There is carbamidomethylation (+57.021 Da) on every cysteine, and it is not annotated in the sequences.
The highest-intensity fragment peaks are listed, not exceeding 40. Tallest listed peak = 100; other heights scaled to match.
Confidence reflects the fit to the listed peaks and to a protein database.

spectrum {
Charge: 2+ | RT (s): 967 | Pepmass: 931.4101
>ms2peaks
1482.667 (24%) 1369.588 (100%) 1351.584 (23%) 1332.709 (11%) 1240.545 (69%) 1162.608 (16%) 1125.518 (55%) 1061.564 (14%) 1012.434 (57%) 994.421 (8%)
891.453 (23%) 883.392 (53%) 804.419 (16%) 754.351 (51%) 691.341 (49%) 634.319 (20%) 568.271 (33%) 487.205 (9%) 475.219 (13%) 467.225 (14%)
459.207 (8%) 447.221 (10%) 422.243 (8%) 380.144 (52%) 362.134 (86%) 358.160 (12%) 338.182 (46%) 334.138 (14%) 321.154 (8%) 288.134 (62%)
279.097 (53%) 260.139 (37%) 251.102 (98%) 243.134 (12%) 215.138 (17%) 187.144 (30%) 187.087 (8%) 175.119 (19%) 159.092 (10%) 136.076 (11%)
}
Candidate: DYTIEDLEEWTEYR, 99%
Elemental formula: C83H116N18O31; Monoisotopic mass: 1860.8054 Da; Explained intensity: 85%; Bond coverage: 12 of 13; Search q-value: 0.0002; Observed mass: 1860.806 Da; Order not fixed by the main ion series: D1-Y2
Fragment assignments:
m/z 175.119: y1
m/z 338.182: y2
m/z 467.225: y3
m/z 568.271: y4
m/z 754.351: y5
m/z 883.392: y6
m/z 1012.434: y7
m/z 1125.518: y8
m/z 1240.545: y9
m/z 1369.588: y10
m/z 1482.667: y11
m/z 279.097: b2
m/z 380.144: b3
m/z 321.154: y2-NH3
m/z 994.421: y7-H2O
m/z 1351.584: y10-H2O
m/z 362.134: b3-H2O
m/z 475.219: b4-H2O
m/z 251.102: a2
m/z 187.144: int(TI-CO)
m/z 215.138: int(TI)
m/z 243.134: int(IE)
m/z 260.139: int(WT-CO)
m/z 288.134: int(WT)
m/z 358.160: int(IED)
m/z 459.207: int(TIED)
m/z 487.205: int(EDLE)
m/z 136.076: immonium Y
m/z 159.092: immonium W

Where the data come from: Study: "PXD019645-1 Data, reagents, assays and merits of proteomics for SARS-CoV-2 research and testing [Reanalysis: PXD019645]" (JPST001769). Enzyme used for proteolysis: trypsin. The instrument in this experiment was Orbitrap Fusion Lumos.